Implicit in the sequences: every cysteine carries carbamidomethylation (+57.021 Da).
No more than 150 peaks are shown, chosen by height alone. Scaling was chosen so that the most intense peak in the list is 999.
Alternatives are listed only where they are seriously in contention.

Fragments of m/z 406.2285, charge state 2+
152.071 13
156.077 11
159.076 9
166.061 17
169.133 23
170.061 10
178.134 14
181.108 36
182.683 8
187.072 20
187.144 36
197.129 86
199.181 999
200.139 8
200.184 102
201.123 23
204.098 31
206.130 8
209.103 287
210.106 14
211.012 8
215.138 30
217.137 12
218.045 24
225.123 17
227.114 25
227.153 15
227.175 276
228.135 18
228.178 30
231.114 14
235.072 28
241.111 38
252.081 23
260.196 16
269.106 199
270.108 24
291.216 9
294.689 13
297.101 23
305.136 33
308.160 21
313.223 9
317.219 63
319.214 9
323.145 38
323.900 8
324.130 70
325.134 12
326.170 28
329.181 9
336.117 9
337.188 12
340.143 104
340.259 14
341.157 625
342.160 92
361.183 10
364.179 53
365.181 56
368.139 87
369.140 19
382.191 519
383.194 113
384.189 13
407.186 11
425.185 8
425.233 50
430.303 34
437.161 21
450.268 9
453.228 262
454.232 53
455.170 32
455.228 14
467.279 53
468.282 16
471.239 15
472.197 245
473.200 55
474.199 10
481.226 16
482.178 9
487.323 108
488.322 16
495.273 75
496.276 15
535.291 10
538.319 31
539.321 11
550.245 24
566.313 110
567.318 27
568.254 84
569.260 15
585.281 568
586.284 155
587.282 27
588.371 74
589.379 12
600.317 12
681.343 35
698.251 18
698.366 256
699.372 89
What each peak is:
ion	m/z
internal HA-CO	181.108
y2-NH3	187.072
a2	199.181
a2 iso1	200.184
y2	204.098
internal HA	209.103
internal HA iso1	210.106
b2	227.175
b2 iso1	228.178
internal MH-CO	241.111
internal MH	269.106
internal MH iso1	270.108
y3-H2O	323.145
y3-NH3	324.130
y3-NH3 iso1	325.134
internal MHA	340.143
b3	340.259
y3	341.157
y3 iso1	342.160
internal LMH	382.191
internal LMH iso1	383.194
internal LMHA	453.228
internal LMHA iso1	454.232
y4-NH3	455.170
y4	472.197
y4 iso1	473.200
y4 iso2	474.199
internal LLMH	495.273
internal LLMH iso1	496.276
y5-NH3	568.254
y5-NH3 iso1	569.260
y5	585.281
y5 iso1	586.284
y6-NH3	681.343
y6	698.366
y6 iso1	699.372
Interpretation: LLLMHAN
Assignment confidence: 99%
Mods: none | Monoisotopic mass: 810.4422 Da | Mass error: +0.3 ppm | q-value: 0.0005 | From protein: Elongation factor G (fusA, O66428) | Species: Aquifex aeolicus | Precursor neutral mass: 810.442 Da | Specificity: one end was not made by the enzyme

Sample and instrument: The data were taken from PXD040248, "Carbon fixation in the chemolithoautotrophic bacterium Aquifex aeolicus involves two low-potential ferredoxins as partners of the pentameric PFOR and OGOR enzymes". The sample originates from Aquifex aeolicus. Sample details: strain: VF5; material: cells; medium: SME mineral medium with thiosulfate under H2/CO2; time: late exponential phase; extract: total protein extract (5% SDS), S-Trap digestion. The sample was digested using trypsin. The instrument in this experiment was Q Exactive; ions were fragmented by HCD.